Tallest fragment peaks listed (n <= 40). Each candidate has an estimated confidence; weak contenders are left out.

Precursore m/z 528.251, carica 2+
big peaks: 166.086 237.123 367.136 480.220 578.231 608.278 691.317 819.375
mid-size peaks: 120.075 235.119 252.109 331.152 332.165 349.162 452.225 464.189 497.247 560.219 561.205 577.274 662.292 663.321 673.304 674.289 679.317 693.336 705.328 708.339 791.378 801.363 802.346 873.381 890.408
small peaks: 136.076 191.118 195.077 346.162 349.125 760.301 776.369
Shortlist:
1) NPHNDIQAF - near certain, 99%
Calculated mass: 1054.4832 Da | Bond coverage: 5 of 8 | Order taken from the database: N1-H3, N4-D5
Fragment ions: y1+ (166.09); b2-NH3+ (195.08); PH internal (235.12); y2+ (237.12); HN internal (252.11); b3-H2O+ (331.15); b6++ (346.16); b3+ (349.16); HND internal (367.14); PHND internal (464.19); HNDI internal (480.22); b5-H2O+ (560.22); b5-NH3+ (561.21); PHNDI internal (577.27); b5+ (578.23); a6+ (663.32); b6-H2O+ (673.30); b6-NH3+ (674.29); b6+ (691.32); PHNDIQ internal (705.33); a7+ (791.38); b7-H2O+ (801.36); b7-NH3+ (802.35); b7+ (819.38); b8-NH3+ (873.38); b8+ (890.41)

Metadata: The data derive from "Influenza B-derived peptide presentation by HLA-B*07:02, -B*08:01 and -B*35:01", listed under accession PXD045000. Source organism: Homo sapiens. Experimental condition: strain: C1R.B*35:01; material: B-lymphoblastoid cells; genotype: transfected with HLA-B*35:01; treatment: uninfected; extract: HLA class I peptides immunopurified with W6/32 antibody; fraction: pool 4. Enzyme field: none; sample not digested. These spectra were measured on Q Exactive.